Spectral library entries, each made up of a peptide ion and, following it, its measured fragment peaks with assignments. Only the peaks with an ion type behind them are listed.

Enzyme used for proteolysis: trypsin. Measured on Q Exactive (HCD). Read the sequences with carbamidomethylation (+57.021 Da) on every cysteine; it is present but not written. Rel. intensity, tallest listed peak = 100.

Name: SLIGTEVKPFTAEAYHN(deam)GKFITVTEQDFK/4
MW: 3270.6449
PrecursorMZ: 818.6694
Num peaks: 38
228.171 20 internal VK
231.098 22 internal TE
270.108 51 internal GTE-H2O
276.170 12 y2-H2O
288.119 56 internal GTE
294.181 89 y2
314.207 20 b3
330.165 10 internal TEV
387.187 44 internal GTEV
401.202 17 internal IGTE
409.208 24 y3
444.281 16 a5
454.265 11 b5-H2O
472.277 13 b5
474.183 13 internal TEQD
520.239 12 y4-NH3
537.267 22 y4
546.259 11 internal PFTAE
617.292 10 internal PFTAEA
666.310 28 y5
764.389 17 y13 2+
764.890 22 y13 2+ M+1
767.357 100 y6
832.917 26 y14 2+
866.427 60 y7
967.474 93 y8
986.823 31 y26 3+
987.157 71 y26 3+ M+1
1024.520 24 y27 3+
1024.852 53 y27 3+ M+1
1080.559 20 y9
1213.586 15 y21-H2O 2+
1222.593 84 y21 2+
1227.626 20 y10
1286.644 13 y22 2+
1412.741 32 y12
1527.771 32 y13
1664.826 11 y14
Chance of being right: 0.99

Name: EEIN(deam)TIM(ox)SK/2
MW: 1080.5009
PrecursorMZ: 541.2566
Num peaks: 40
84.045 13 imm E-H2O
84.081 8 imm K-NH3
86.097 100 imm L/I
102.055 11 a1
129.102 9 y1-H2O
130.086 3 y1-NH3
147.113 5 y1
189.087 2 internal N(deam)T-CO
197.128 3 internal TI-H2O
201.123 3 internal IN(deam)-CO
215.139 3 internal TI
216.134 2 y2-H2O
217.082 4 internal N(deam)T
229.118 8 internal IN(deam)
231.097 23 a2
234.145 11 y2
235.075 2 internal M(ox)S
241.082 18 b2-H2O
259.092 17 b2
261.127 2 internal IM(ox)
312.155 6 internal IN(deam)T-H2O
317.182 7 y3-CH4SO
330.166 5 internal IN(deam)T
354.166 3 b3-H2O
362.174 1 internal TIM(ox)
363.169 2 y3-H2O
381.180 20 y3
403.210 2 y7-H2O 2+
430.266 4 y4-CH4SO
477.201 3 internal N(deam)TIM(ox)
494.264 8 y4
531.314 6 y5-CH4SO
570.240 2 b5-H2O
577.301 1 y5-H2O
595.312 14 y5
646.340 14 y6-CH4SO
692.327 6 y6-H2O
710.338 23 y6
759.424 6 y7-CH4SO
823.422 7 y7
Chance of being right: 0.99